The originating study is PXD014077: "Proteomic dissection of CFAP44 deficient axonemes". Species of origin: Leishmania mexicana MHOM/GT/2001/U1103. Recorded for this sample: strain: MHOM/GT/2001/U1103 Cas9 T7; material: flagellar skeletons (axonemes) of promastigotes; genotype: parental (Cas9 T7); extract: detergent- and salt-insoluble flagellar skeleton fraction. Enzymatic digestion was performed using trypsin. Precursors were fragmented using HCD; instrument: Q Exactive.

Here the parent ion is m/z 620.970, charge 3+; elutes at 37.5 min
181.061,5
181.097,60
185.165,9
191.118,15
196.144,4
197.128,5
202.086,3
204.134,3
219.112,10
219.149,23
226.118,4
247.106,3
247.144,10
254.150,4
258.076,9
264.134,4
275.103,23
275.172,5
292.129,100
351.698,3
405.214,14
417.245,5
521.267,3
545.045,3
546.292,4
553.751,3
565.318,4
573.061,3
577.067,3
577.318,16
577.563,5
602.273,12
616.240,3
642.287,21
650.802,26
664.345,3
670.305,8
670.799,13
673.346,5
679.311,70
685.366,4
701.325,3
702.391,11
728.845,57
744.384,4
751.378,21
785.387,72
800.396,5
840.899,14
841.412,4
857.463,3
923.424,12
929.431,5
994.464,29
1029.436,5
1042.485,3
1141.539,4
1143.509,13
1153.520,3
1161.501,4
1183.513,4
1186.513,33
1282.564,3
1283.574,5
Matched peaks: 417.25 = y3 +IER; 546.29 = y4 +E; 702.39 = y5 +R; 351.70 = y5²⁺; 553.75 = y8²⁺ +C[+57.0215]ED; 602.27 = y9²⁺ +P; 650.80 = y10²⁺ +P; 679.31 = y11²⁺ +G; 728.85 = y12²⁺ +V; 785.39 = y13²⁺ +I; 292.13 = b2 +YQ; 405.21 = b3 +I; 685.37 = y5-NH3; 800.40 = y6-NH3; 929.43 = y7-NH3; 1186.51 = y9-NH3; 1283.57 = y10-NH3; 642.29 = y10-NH3²⁺; 670.31 = y11-H2O²⁺; 670.80 = y11-NH3²⁺; 840.90 = y14-NH3²⁺; 275.10 = b2-NH3; 264.13 = a2; 254.15 = internal VGP
Assignment: YQIVGPPC[+57.0215]EDREIER
Certainty: 99%
Modified residues: carbamidomethylation on C8; Chemical formula: C79H125N23O27S; Calculated mass: 1859.8836 Da; Matched intensity: 61%; Cleavages seen: 9 of 14; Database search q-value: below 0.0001; Source protein: Mitotubule-associated protein Gb4 (LMXM_26_1950, E9AYH5)
Looks chimeric with: VFAGDSSAIMSR (2+), giving 247.14 = b2; 664.35 = y6; 751.38 = y7; 923.42 = y9; 994.46 = y10